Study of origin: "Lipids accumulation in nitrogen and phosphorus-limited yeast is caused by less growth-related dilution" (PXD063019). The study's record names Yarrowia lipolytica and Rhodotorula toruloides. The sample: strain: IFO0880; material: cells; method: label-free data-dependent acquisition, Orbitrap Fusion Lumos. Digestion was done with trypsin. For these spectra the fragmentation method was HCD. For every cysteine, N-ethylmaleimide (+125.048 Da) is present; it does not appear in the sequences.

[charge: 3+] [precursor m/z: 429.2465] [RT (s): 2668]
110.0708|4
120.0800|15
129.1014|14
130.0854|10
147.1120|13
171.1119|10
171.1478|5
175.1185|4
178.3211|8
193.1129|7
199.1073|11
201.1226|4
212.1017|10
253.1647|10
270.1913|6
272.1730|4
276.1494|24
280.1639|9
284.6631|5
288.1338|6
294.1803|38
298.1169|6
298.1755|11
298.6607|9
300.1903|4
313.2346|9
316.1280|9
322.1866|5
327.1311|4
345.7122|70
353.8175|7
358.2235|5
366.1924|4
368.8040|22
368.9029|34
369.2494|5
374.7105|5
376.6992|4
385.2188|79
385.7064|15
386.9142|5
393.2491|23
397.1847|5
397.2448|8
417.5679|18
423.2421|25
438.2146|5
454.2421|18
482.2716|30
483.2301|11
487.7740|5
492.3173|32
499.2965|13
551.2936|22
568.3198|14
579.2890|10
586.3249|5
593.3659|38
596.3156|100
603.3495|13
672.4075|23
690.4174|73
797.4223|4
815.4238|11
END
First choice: LRDPNPTVVFK
Probability correct: 0.99
Next best: -
Mods: none
Chemical formula: C59H96N16O16
Error: -1.0 ppm
Matched intensity: 70%
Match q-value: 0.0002
Peaks accounted for:
120.0800 → immonium F
129.1014 → y1-18
130.0854 → y1-17
147.1120 → y1
171.1119 → internal PT-28
193.1129 → b3^2+
199.1073 → internal PT
201.1226 → internal TV
212.1017 → internal PN
253.1647 → b2-17
270.1913 → b2
280.1639 → internal PTV-18
294.1803 → y2
298.1755 → internal PTV
298.6607 → b5^2+
300.1903 → internal TVV
327.1311 → internal DPN
345.7122 → y6^2+
385.2188 → b3
393.2491 → y3
397.2448 → internal PTVV
423.2421 → parent-18^3+
482.2716 → b4
483.2301 → internal RDPN
487.7740 → b9-18^2+
492.3173 → y4
568.3198 → a5
579.2890 → b5-17
593.3659 → y5
596.3156 → b5
672.4075 → y6-18
690.4174 → y6